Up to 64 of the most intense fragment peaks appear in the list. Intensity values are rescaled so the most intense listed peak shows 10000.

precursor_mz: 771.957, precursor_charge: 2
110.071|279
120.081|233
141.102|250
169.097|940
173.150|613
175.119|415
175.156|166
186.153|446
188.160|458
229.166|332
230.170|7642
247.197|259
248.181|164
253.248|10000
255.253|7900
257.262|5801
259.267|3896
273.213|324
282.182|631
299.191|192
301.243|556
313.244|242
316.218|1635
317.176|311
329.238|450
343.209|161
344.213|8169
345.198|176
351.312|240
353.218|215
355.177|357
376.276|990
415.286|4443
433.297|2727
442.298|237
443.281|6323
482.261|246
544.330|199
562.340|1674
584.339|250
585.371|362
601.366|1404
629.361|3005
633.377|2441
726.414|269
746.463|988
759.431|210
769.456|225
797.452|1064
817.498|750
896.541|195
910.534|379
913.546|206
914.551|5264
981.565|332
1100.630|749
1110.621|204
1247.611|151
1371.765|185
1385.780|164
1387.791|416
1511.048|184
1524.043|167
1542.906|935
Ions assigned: PA-CO internal 141.102 | PA internal 169.097 | intact tag 230.170 | PAI internal 282.182 | a1 316.218 | b1 344.213 | PAIA internal 353.218 | WPA internal 355.177 | y1 376.276 | a2 415.286 | y2 433.297 | b2 443.281 | PAIAE internal 482.261 | y3-H2O 544.330 | y3 562.340 | a3 601.366 | b3 629.361 | y4 633.377 | b4 726.414 | y5 746.463 | a5 769.456 | b5 797.452 | y6 817.498 | y7-H2O 896.541 | b6 910.534 | y7 914.551 | b7 981.565 | y8 1100.630 | b8 1110.621 | precursor 1542.906
First choice: [TMT6plex]-NVWPAIAEGK[TMT6plex], almost certain
Elemental formula: C66[13C]8H117N15[15N]2O18
Backbone bonds with an ion: 9 of 9
Organism: Pisum sativum
Measured neutral mass: 1541.899 Da
Stretches of unproven order: none

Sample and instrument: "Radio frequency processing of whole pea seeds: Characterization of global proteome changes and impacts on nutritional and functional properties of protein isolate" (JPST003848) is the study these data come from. The analysed material came from Lathyrus oleraceus subsp. oleraceus. Sample conditions: material: seed protein isolate. The protease used was trypsin. Data acquired on Q Exactive.